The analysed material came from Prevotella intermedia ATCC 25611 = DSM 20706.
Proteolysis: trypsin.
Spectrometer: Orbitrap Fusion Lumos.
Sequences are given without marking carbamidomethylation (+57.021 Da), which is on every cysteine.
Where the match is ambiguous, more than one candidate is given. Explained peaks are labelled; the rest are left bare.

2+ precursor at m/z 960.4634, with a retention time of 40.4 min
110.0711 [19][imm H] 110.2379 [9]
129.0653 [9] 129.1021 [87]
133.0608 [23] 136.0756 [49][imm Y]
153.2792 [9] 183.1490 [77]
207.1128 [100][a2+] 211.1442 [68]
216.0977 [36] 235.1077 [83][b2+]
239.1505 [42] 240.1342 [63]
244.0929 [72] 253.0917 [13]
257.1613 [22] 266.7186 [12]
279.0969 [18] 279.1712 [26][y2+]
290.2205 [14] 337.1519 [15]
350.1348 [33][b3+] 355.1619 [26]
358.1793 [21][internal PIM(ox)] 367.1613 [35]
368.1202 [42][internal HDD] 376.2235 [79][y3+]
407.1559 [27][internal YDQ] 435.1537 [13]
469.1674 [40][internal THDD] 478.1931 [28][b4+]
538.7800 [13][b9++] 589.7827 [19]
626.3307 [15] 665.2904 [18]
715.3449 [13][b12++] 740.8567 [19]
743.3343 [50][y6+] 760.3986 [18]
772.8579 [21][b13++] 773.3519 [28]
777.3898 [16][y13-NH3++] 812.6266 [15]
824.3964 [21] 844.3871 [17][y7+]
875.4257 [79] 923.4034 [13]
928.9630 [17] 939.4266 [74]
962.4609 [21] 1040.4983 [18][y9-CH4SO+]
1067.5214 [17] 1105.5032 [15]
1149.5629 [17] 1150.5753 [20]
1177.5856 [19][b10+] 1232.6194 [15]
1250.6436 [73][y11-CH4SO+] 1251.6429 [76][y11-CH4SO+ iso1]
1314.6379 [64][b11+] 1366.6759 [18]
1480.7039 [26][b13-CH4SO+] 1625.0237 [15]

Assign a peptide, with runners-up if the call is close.
#1 AYDQKPIM(ox)LTHDDPLF | 98%

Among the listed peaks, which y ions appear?
y2, y3, y6 and y7.

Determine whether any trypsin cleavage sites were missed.
No missed cleavages.

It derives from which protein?
Aminopeptidase (CTM59_12260, A0A0H5B800), residues 448 to 463 (other genes whose proteins hold it: 5).